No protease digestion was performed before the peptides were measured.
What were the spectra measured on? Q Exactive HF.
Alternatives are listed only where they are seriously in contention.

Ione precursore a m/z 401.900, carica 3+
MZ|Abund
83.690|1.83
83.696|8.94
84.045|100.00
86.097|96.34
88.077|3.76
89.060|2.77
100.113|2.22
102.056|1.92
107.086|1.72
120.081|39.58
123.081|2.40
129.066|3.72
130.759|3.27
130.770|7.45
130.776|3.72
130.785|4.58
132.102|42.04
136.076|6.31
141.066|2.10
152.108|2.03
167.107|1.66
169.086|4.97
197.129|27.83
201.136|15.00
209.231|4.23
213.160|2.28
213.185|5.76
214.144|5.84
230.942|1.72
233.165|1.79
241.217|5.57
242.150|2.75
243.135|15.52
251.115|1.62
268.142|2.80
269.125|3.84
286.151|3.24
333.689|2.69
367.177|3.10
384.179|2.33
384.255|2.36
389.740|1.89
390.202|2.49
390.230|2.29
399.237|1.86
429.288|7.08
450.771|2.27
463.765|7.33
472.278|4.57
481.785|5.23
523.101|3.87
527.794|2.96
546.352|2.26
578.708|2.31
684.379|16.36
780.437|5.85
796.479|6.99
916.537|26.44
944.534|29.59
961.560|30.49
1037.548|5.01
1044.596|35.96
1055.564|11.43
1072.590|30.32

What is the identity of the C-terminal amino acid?
The residue is leucine or isoleucine (L/I).

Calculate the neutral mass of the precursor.
(m/z − 1.00728) × 3 = 1202.678 Da.

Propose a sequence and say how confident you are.
1. ERLERIFQL (99%)

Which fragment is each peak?
imm E-H2O 84.045, imm L/I 86.097, y1 132.102, imm F 120.081, a8 1044.596, b8 1072.590, b7 944.534, a7 916.537, b5 684.379, y2-NH3 243.135, b8-NH3 1055.564, b7-H2O++ 463.765, b6-NH3 780.437, b2-NH3 269.125, b2 286.151, b8-H2O++ 527.794, b2-H2O 268.142, y2-H2O 242.150, b5-H2O++ 333.689, y3-NH3 390.202, b6-H2O++ 390.230, y7-H2O++ 450.771, a1 102.056, b3 399.237